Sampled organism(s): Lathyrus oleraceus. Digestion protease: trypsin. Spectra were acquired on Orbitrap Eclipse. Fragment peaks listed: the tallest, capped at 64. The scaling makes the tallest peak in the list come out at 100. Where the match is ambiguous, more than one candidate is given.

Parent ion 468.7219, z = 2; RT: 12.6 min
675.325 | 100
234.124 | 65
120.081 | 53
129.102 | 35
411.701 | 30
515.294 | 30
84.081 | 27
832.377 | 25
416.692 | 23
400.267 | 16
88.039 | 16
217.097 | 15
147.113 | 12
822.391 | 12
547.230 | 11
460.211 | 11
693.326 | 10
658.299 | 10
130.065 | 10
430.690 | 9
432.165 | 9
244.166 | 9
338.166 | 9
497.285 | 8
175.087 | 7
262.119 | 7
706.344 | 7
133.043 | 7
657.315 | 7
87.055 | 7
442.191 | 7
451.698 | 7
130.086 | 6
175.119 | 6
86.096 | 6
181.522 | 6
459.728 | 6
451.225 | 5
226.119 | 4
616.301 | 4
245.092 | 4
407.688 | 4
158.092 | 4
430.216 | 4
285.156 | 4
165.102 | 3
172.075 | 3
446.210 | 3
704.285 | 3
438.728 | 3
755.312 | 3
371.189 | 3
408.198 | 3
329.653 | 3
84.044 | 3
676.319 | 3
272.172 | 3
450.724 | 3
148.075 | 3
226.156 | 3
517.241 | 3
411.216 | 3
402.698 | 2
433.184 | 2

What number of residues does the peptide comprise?
The peptide has 7 residues.

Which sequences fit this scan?
1. NFC[Carbamidomethyl]DRPK, 0.99

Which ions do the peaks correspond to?
| m/z | ion |
|---|---|
| 84.081 | K-17 immonium |
| 87.055 | a(1) |
| 88.039 | D immonium |
| 120.081 | F immonium |
| 129.102 | y(1)-18 |
| 130.086 | y(1)-17 |
| 133.043 | C(cam) immonium |
| 147.113 | y(1) |
| 226.156 | y(2)-18 |
| 234.124 | a(2) |
| 244.166 | y(2) |
| 245.092 | b(2)-17 |
| 262.119 | b(2) |
| 329.653 | y(5)-17^2+ |
| 338.166 | y(5)^2+ |
| 400.267 | y(3) |
| 402.698 | y(6)-18^2+ |
| 411.701 | y(6)^2+ |
| 432.165 | internal C[Carbamidomethyl]DR |
| 460.211 | parent-17^2+ |
| 497.285 | y(4)-18 |
| 515.294 | y(4) |
| 657.315 | y(5)-18 |
| 658.299 | y(5)-17 |
| 675.325 | y(5) |
| 822.391 | y(6) |

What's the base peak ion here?
At m/z 675.325: y(5), corresponding to the last 5 residues (CDRPK), charge 1+.